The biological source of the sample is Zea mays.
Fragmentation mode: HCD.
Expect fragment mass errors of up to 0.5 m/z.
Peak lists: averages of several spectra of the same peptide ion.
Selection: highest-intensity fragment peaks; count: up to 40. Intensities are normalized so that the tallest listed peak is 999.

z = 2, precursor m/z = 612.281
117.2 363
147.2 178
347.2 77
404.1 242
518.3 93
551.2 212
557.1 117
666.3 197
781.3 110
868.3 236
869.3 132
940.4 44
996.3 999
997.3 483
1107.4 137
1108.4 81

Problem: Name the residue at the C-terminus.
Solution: Lysine, symbol K.

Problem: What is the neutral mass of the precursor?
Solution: Subtract 1.00728 from the m/z and multiply the result by 2: 1222.547 Da.

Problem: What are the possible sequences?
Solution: VQGASDDFAEGK - 99%

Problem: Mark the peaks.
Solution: 147.2 -> y1 +K, 404.1 -> y4 +AEG, 551.2 -> y5 +F, 666.3 -> y6 +D, 781.3 -> y7 +D, 868.3 -> y8 +S, 996.3 -> y10 +GA, 1107.4 -> y11-NH3, 869.3 -> y8 M+1, 997.3 -> y10 M+1, 1108.4 -> y11-NH3 M+1

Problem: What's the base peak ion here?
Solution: The peak at m/z 996.3 belongs to y10, i.e. the last 10 residues (GASDDFAEGK), charge 1+.

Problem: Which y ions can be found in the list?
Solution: y1, y4, y5, y6, y7, y8 and y10.

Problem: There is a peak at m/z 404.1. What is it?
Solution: Identity of m/z 404.1: y4 - the last 4 residues (AEGK), charge 1+.